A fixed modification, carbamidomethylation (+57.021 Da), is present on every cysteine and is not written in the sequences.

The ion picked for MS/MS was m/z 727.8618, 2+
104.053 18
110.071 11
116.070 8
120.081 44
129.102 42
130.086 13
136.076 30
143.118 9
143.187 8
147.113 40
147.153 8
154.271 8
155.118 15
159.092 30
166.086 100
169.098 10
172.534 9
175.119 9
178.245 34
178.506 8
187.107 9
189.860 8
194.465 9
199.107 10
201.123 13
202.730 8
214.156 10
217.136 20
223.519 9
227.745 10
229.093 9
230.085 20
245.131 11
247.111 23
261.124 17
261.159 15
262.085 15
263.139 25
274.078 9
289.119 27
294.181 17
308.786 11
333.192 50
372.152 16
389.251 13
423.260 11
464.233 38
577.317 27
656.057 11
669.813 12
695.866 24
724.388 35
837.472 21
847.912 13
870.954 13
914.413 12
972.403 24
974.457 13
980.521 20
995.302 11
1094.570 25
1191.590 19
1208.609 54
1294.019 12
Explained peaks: 1208.609 [y9], 333.192 [y2], 120.081 [imm F], 129.102 [y1-H2O], 147.113 [y1], 464.233 [y3], 724.388 [y5], 159.092 [imm W], 577.317 [y4], 1094.570 [y8], 695.866 [prec-CH4SO 2+], 247.111 [b2], 837.472 [y6], 980.521 [y7], 1191.590 [y9-NH3], 104.053 [imm M], 372.152 [internal NNE(+14.02)], 130.086 [y1-NH3], 974.457 [b8-NH3], 669.813 [y10-NH3 2+]
Candidates:
1. VM(+15.99)NNE(+14.02)LFLMWK (90%)
PTMs: oxidation on M2 and methylation on E5; Calculated monoisotopic mass: 1453.7098 Da; Error: -0.5 ppm; Share of listed intensity explained: 46%; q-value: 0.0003; Precursor neutral mass: 1453.709 Da

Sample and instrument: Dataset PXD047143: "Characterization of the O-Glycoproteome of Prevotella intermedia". The biological material was derived from Prevotella intermedia ATCC 25611 = DSM 20706. Experimental condition: strain: ATCC 25611. The protease here was trypsin. Mass spectrometer used: Orbitrap Fusion Lumos.